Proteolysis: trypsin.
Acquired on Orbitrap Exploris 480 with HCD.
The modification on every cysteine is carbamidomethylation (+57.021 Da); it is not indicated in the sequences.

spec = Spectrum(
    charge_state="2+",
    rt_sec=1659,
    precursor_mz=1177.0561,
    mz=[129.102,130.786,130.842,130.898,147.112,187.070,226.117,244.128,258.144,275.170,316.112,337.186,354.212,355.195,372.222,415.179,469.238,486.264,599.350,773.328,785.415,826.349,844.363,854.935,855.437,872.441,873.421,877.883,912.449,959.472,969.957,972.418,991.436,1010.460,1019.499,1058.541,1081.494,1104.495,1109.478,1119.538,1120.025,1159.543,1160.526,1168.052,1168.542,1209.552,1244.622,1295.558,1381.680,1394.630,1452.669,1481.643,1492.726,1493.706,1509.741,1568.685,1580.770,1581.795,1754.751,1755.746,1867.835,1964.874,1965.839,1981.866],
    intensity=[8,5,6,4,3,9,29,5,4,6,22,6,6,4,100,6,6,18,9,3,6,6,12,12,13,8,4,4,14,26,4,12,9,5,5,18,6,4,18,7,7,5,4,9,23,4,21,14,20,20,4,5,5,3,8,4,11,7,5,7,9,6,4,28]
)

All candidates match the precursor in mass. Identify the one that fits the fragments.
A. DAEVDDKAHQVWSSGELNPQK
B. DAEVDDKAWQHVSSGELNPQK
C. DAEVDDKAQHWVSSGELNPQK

Option C: DAEVDDKAQHWVSSGELNPQK.

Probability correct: 0.99
Assignments: 129.102 (y1-H2O), 147.112 (y1), 187.070 (b2), 226.117 (int. PQ), 244.128 (int. DK), 258.144 (y2-NH3), 275.170 (y2), 316.112 (b3), 354.212 (y3-H2O), 355.195 (y3-NH3), 372.222 (y3), 415.179 (b4), 469.238 (y4-NH3), 486.264 (y4), 599.350 (y5), 773.328 (b7), 785.415 (y7), 826.349 (b8-H2O), 844.363 (b8), 854.935 (y15^2), 855.437 (y15^2 iso1), 872.441 (y8), 877.883 (b16^2), 912.449 (y16^2), 959.472 (y9), 969.957 (y17^2), 972.418 (b9), 991.436 (b18^2), 1019.499 (y18^2), 1058.541 (y10), 1109.478 (b10), 1119.538 (y20^2), 1168.052 (p-H2O^2), 1168.542 (p-NH3^2), 1244.622 (y11), 1295.558 (b11), 1381.680 (y12), 1394.630 (b12), 1481.643 (b13), 1509.741 (y13), 1568.685 (b14), 1580.770 (y14), 1754.751 (b16), 1755.746 (b16 iso1), 1867.835 (b17), 1981.866 (b18)